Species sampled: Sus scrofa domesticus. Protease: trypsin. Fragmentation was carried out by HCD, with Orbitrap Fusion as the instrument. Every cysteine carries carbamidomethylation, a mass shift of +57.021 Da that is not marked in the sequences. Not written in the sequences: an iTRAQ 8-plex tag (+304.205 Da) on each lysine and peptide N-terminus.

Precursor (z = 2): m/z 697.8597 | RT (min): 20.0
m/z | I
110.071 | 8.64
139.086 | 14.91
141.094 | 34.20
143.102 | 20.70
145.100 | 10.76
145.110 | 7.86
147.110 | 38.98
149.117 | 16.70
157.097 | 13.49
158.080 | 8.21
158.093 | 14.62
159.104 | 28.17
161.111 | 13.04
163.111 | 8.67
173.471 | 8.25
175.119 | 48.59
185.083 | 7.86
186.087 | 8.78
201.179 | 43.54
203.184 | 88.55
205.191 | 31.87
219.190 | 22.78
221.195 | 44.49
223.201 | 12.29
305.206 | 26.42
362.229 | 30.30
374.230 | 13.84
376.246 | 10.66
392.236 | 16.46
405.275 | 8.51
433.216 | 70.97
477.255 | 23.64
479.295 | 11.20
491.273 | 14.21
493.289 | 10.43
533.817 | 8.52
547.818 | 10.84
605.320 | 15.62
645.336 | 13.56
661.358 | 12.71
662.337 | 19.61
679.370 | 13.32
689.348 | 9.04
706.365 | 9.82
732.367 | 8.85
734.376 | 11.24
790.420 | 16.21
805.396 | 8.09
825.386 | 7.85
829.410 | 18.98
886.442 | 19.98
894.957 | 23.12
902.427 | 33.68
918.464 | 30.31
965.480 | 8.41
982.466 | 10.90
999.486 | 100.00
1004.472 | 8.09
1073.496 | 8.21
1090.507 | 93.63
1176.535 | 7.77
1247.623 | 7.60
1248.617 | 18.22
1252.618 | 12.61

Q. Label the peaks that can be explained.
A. 175.119 y1, 661.358 y6, 790.420 y7, 918.464 y8, 362.229 b1, 477.255 b2, 605.320 b3, 734.376 b4, 158.093 y1-17, 706.365 a4, 689.348 parent-17(2+)

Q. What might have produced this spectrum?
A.
1. GDQELSNTAR - 0.98

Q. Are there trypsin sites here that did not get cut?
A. None.